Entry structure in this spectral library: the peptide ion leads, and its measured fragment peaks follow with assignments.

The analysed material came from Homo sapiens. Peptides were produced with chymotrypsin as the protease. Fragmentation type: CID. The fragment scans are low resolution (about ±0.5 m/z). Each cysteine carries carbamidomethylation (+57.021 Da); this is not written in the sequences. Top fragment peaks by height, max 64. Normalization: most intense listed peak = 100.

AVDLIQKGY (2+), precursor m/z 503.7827
157.11	4	?
171.14	4	b2+
182.10	8	y1+
185.20	5	?
188.09	2	?
239.05	6	y2+
262.19	2	?
284.18	3	?
285.18	4	?
286.18	12	b3+
299.22	44	?
300.19	7	?
301.11	5	?
302.15	14	?
303.13	2	?
319.14	100	?
320.16	19	?
367.18	8	y3+
371.24	8	a4+
373.23	5	?
399.21	19	b4+
413.34	9	b8++
418.46	5	?
419.30	2	?
428.96	2	?
437.61	3	?
446.51	3	?
457.31	6	?
458.22	14	?
459.26	5	?
467.56	6	?
468.25	3	?
472.66	3	?
473.86	3	?
475.14	3	?
476.22	3	?
477.29	4	y4-H2O+
478.28	3	?
480.89	13	?
481.91	3	?
484.40	5	?
485.28	22	?
486.20	30	?
487.22	4	?
494.68	34	p-H2O++
495.33	41	?
496.29	3	?
512.31	6	b5+
531.35	4	?
532.35	3	?
599.73	5	?
608.34	25	y5+
609.31	6	y5+ isotope
640.40	7	b6+
641.55	4	?
721.43	7	y6+
744.35	3	?
745.37	3	?
768.46	11	b7+
778.49	4	?
825.45	29	b8+
826.47	7	b8+ isotope
836.47	37	y7+
837.50	7	y7+ isotope
Confidence: 99%